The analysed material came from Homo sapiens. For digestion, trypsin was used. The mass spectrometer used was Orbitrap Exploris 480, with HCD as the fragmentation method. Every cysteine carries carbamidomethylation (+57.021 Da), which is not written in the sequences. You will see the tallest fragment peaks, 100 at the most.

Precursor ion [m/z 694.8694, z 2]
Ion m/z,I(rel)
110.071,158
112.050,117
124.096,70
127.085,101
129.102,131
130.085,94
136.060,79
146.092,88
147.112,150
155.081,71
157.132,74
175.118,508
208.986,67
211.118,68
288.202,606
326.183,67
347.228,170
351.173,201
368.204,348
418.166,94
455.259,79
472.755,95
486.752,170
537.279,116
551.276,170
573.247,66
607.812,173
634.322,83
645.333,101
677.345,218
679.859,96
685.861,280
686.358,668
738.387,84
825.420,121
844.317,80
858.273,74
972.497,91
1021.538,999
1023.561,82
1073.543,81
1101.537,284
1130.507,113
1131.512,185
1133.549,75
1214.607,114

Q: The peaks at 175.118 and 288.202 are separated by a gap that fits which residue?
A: Gap 113.084: leucine or isoleucine (L/I), residue mass 113.084.

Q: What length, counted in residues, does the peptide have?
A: 13 residues.

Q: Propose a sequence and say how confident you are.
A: GPGRPVSSPHELR, 0.99

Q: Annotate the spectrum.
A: 175.12 -> y1 +R, 288.20 -> y2 +L, 825.42 -> y7, 1021.54 -> y9 +PV, 155.08 -> b2 +GP, 368.20 -> b4 +GR, 326.18 -> b7(2+) +PVS, 738.39 -> b8 +S, 972.50 -> b10 +PH, 486.75 -> b10(2+), 1101.54 -> b11 +E, 551.28 -> b11(2+), 607.81 -> b12(2+) +L, 537.28 -> y4-NH3, 351.17 -> b4-NH3, 634.32 -> b7-NH3, 127.09 -> a2, 1073.54 -> a11, 685.86 -> prec-H2O(2+), 686.36 -> prec-NH3(2+), 110.07 -> immonium H

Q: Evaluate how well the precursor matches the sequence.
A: The expected m/z is 694.8733, making the error -5.6 ppm.

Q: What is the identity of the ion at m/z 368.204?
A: m/z 368.204 is assigned as b4, that is, the first 4 residues (GPGR), charge 1+.

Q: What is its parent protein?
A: Protein SPT2 homolog (SPTY2D1, Q68D10), residues 464 to 476.